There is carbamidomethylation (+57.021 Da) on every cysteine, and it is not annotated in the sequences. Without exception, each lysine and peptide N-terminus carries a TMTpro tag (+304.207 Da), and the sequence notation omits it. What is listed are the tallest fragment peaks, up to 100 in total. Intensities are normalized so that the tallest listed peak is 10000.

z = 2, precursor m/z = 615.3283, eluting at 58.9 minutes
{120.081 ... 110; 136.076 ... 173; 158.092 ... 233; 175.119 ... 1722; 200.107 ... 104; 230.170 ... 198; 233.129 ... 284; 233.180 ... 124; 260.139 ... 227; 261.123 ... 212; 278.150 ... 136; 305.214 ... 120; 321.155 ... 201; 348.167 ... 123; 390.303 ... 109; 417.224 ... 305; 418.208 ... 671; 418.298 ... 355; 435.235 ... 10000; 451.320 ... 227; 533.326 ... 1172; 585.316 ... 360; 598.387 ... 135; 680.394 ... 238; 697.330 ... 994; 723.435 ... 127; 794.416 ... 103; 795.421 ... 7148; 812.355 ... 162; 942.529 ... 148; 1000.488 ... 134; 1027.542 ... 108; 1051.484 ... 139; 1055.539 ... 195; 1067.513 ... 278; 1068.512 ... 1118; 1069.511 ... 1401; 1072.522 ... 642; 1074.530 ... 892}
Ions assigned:
175.119,y1 +R
435.235,y3 +PY
697.330,y5 +FD
812.355,y6 +D
418.298,b1 +L
533.326,b2 +D
680.394,b3 +F
795.421,b4 +D
1055.539,b6 +PY
158.092,y1-NH3
321.155,y2-NH3
417.224,y3-H2O
418.208,y3-NH3
390.303,a1
1027.542,a6
233.129,internal PY-CO
261.123,internal PY
120.081,Imm-F
136.076,Imm-Y
305.214,cleaved tag
Interpretation: LDFDPYR, 98%
Elemental formula: C51[13C]7H85N11[15N]2O16
Calculated monoisotopic mass: 1228.6413 Da
Precursor error: +0.6 ppm
Matched intensity: 79%
Bond coverage: 5 of 6
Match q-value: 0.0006
Organism: Mus musculus
Observed mass: 1228.642 Da
Specificity: one end was not made by the enzyme
Residues the ladder does not order: P5-Y6

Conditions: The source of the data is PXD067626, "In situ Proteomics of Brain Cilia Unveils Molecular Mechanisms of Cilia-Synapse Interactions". Sample origin: Mus musculus. The sample: extract: streptavidin-enriched biotinylated proteins; fraction: fraction 4. The peptides result from digestion with trypsin. Frag. method: HCD.